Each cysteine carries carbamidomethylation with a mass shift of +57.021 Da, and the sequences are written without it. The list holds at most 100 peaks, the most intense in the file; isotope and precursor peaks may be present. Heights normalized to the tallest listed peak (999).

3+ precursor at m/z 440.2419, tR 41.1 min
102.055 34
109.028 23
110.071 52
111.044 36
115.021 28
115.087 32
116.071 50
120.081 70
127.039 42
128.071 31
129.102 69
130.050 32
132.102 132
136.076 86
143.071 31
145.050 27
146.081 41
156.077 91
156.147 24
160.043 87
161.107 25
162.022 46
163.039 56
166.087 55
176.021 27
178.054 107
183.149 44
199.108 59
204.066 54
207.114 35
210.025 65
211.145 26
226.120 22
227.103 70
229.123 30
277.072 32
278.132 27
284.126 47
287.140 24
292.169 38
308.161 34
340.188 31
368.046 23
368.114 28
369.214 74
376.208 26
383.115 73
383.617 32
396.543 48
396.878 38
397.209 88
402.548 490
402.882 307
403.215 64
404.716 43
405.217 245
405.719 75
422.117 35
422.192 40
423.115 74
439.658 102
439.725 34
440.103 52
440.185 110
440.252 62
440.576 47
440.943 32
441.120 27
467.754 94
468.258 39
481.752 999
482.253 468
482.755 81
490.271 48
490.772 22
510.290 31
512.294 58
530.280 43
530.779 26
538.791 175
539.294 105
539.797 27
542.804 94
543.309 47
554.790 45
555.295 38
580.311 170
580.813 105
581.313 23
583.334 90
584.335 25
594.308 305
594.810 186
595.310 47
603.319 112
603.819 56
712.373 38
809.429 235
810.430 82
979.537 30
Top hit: LPEGLPEASRLH
Confidence: confident
Chemical formula: C58H95N17O18 | Mass error: -0.2 ppm | Bonds covered: 9 of 11 | Protein: Growth/differentiation factor 15 (GDF15, Q99988) | Measured neutral mass: 1317.704 Da | Order not shown by the fragments: S9-L11
Fragment matches: 156.077: y1 | 512.294: y4 | 583.334: y5 | 292.169: y5++ | 712.373: y6 | 809.429: y7 | 405.217: y7++ | 979.537: y9 | 490.271: y9++ | 554.790: y10++ | 603.319: y11++ | 402.548: y11+++ | 211.145: b2 | 340.188: b3 | 397.209: b4 | 510.290: b5 | 481.752: y9-NH3++ | 594.308: y11-H2O++ | 183.149: a2 | 369.214: a4 | 199.108: int PE-CO | 227.103: int PE | 284.126: int PEG | 102.055: imm E | 110.071: imm H | 402.882: y11+++ M+1 | 403.215: y11+++ M+2 | 405.719: y7++ M+1 | 482.253: y9-NH3++ M+1 | 482.755: y9-NH3++ M+2 | 490.772: y9++ M+1 | 555.295: y10++ M+1 | 584.335: y5 M+1 | 594.810: y11-H2O++ M+1 | 595.310: y11-H2O++ M+2 | 603.819: y11++ M+1 | 810.430: y7 M+1

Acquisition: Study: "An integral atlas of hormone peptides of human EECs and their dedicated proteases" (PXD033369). Biological source: Homo sapiens. Take into account that no protease digestion was applied to these peptides. Which instrument? Orbitrap Exploris 480.